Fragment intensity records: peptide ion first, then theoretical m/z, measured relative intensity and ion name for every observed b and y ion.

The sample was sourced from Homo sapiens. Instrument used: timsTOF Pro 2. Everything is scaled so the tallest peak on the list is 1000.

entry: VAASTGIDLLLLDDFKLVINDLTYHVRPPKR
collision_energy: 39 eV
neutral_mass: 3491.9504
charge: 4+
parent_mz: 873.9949
Mass  rel. int.  ion
242.150  577  b(3)
329.182  321  b(4)
430.230  513  b(5)
445.278  744  y(7)++
487.251  526  b(6)
497.319  564  y(4)
633.875  436  y(10)++
748.410  526  y(12)++
804.952  295  y(13)++
854.486  1000  y(14)++
941.530  282  b(10)
1048.610  333  y(17)++
1056.601  987  b(20)++
1106.124  487  y(18)++
1163.637  346  y(19)++
1220.179  603  y(20)++
1221.181  756  b(23)++
1276.721  449  y(21)++
1333.263  590  y(22)++
1381.770  321  y(11)
1447.319  141  y(24)++
//

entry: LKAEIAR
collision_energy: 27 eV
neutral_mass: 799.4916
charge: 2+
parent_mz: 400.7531
Mass  rel. int.  ion
246.156  83  y(2)
313.223  89  b(3)
359.240  115  y(3)
442.266  98  b(4)
488.283  326  y(4)
559.320  1000  y(5)
626.387  40  b(6)
687.415  125  y(6)
//

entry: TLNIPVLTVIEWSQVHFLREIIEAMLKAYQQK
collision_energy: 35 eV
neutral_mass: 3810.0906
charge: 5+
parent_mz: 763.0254
Mass  rel. int.  ion
329.182  420  b(3)
442.266  1000  b(4)
540.797  214  y(9)++
566.293  607  y(4)
605.318  188  y(10)++
637.330  322  y(5)
751.471  223  b(7)
765.425  98  y(6)
878.509  250  y(7)
951.587  214  b(9)
1009.550  125  y(8)
1059.580  89  y(17)++
1064.671  188  b(10)
1109.114  214  y(18)++
1173.144  411  y(19)++
1209.630  89  y(10)
1216.660  241  y(20)++
1309.699  286  y(21)++
1322.714  223  y(11)
1374.221  188  y(22)++
1430.763  89  y(23)++
1530.821  214  y(25)++
//

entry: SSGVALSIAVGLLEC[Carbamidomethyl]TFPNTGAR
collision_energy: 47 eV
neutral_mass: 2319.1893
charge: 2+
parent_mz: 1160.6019
Mass  rel. int.  ion
331.161  721  b(4)
518.268  164  y(5)
602.314  721  b(7)
615.321  1000  y(6)
715.398  606  b(8)
786.436  820  b(9)
885.504  492  b(10)
1152.510  164  y(10)
1265.594  361  y(11)
1435.700  820  y(13)
1605.805  164  y(15)
//

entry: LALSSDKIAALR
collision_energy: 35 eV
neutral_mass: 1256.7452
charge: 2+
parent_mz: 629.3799
Mass  rel. int.  ion
430.277  328  y(4)
543.361  812  y(5)
671.456  484  y(6)
786.483  156  y(7)
873.515  344  y(8)
960.547  828  y(9)
1073.631  1000  y(10)
1144.668  375  y(11)
//

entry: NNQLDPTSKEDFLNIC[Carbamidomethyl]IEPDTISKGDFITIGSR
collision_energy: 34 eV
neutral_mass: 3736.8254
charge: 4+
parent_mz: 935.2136
Mass  rel. int.  ion
357.152  281  b(3)
470.236  549  b(4)
564.270  146  b(10)++
585.263  610  b(5)
646.388  122  y(6)
695.318  415  b(12)++
697.886  329  y(13)++
751.860  415  b(13)++
783.363  146  b(7)
803.925  537  y(15)++
808.881  134  b(14)++
865.423  610  b(15)++
868.447  646  y(16)++
924.989  817  y(17)++
965.505  122  y(9)
1005.004  683  y(18)++
1061.546  671  y(19)++
1066.502  390  b(18)++
1118.568  1000  y(20)++
1175.110  598  y(21)++
1242.560  122  b(11)
1370.679  415  y(24)++
//

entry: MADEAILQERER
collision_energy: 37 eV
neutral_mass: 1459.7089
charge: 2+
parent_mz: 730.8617
Mass  rel. int.  ion
304.162  200  y(2)
318.112  240  b(3)
447.154  720  b(4)
460.263  580  y(3)
518.192  200  b(5)
589.305  1000  y(4)
631.276  640  b(6)
717.364  760  y(5)
830.448  200  y(6)
1014.569  200  y(8)
1157.562  700  b(10)
1258.639  200  y(10)
1286.604  440  b(11)
1329.676  200  y(11)
//

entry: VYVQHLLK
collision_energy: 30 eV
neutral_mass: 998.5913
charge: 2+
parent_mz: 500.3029
Mass  rel. int.  ion
263.139  400  b(2)
373.281  171  y(3)
510.340  714  y(4)
627.325  943  b(5)
638.398  214  y(5)
737.467  1000  y(6)
900.530  714  y(7)
//

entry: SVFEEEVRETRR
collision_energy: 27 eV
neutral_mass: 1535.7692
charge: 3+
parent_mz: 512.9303
Mass  rel. int.  ion
359.209  90  y(5)++
408.744  149  y(6)++
432.268  121  y(3)
473.265  161  y(7)++
537.786  208  y(8)++
561.310  65  y(4)
602.307  470  y(9)++
675.842  1000  y(10)++
976.473  87  b(8)
//

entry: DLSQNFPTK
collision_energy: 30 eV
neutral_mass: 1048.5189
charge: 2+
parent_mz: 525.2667
Mass  rel. int.  ion
248.160  734  y(2)
345.213  451  y(3)
492.282  1000  y(4)
606.325  381  y(5)
734.383  177  y(6)
821.415  221  y(7)
//

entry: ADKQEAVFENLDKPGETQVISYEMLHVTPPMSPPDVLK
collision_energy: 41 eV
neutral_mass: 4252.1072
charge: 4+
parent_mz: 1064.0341
Mass  rel. int.  ion
443.225  128  b(4)
540.792  833  y(10)++
572.267  128  b(5)
643.305  397  b(6)
668.398  308  y(6)
742.373  141  b(7)
744.870  628  b(13)++
1050.516  372  b(19)++
1080.576  269  y(10)
1127.087  692  y(20)++
1181.623  333  y(11)
1191.116  1000  y(21)++
1280.692  141  y(12)
1383.198  295  y(25)++
1418.689  782  b(25)++
//